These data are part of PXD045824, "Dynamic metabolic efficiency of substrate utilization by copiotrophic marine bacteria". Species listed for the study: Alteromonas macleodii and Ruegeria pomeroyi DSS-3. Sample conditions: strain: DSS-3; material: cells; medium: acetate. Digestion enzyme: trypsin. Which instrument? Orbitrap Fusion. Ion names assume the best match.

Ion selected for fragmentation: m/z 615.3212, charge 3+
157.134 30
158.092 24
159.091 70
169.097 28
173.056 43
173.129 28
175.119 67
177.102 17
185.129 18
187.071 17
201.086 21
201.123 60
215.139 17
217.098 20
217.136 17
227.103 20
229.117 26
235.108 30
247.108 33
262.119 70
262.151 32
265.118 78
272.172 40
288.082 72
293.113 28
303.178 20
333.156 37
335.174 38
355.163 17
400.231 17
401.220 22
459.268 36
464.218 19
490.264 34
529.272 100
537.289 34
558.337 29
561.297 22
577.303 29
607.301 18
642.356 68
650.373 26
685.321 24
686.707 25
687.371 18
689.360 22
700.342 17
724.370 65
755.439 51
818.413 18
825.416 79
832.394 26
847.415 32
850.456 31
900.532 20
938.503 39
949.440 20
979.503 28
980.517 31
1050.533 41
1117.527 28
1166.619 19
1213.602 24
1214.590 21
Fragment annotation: y1 +R (175.12) | y2 +S (262.15) | y4 +DL (490.26) | y5 +A (561.30) | y6 +Q (689.36) | y7 +E (818.41) | y8 +M (949.44) | y10 +PA (1117.53) | y1-NH3 (158.09) | imm W (159.09)
Rank 1: WVSLAAVPAMEQADLSR (highly likely)
Formula: C81H130N22O25S; Precursor mass error: +6.5 ppm; Share of listed intensity explained: 16%